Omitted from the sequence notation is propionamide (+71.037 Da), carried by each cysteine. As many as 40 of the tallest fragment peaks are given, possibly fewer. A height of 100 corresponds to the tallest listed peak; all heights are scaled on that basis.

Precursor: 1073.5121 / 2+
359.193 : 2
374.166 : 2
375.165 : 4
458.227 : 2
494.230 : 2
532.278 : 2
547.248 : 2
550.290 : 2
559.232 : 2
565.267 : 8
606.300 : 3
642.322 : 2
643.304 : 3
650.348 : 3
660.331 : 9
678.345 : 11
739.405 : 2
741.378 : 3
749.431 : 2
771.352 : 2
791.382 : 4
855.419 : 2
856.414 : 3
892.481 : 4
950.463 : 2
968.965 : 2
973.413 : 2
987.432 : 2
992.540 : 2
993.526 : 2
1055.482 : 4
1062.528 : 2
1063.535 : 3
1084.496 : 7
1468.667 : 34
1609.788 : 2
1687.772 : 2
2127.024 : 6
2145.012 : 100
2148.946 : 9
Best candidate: TTYQALPCLPSMYGYPNR (0.90)
Modifications: only the fixed ones
Formula: C96H144N24O28S2
Monoisotopic mass: 2145.0023 Da
Bonds covered: 6 of 17
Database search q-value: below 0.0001
Protein: Coatomer subunit alpha (COPA, P53621)
Position in protein: 968-985
Protein's organism: Homo sapiens
Order taken from the database: T1-Q4, P7-L9, S11-Y13, G14-R18
Fragment matches:
  375.165 internal YPN
  494.230 b4+
  547.248 b5-H2O+
  565.267 b5+
  606.300 y5+
  650.348 a6+
  660.331 b6-H2O+
  678.345 b6+
  791.382 y13++
  987.432 y8+
  1062.528 b9+
  1084.496 y9+
  1468.667 y12+

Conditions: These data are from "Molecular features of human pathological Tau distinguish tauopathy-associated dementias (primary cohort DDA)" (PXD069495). Taxonomy: Homo sapiens. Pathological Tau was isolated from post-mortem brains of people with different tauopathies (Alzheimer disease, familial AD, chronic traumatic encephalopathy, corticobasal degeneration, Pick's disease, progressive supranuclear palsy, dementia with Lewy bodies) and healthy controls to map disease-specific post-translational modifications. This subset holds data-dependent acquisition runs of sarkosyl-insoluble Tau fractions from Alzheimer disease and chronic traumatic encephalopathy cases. Experimental condition: material: cerebral cortex; clinical group: Alzheimer disease; extract: sarkosyl-insoluble fraction. Protease: trypsin. Instrument: timsTOF Pro.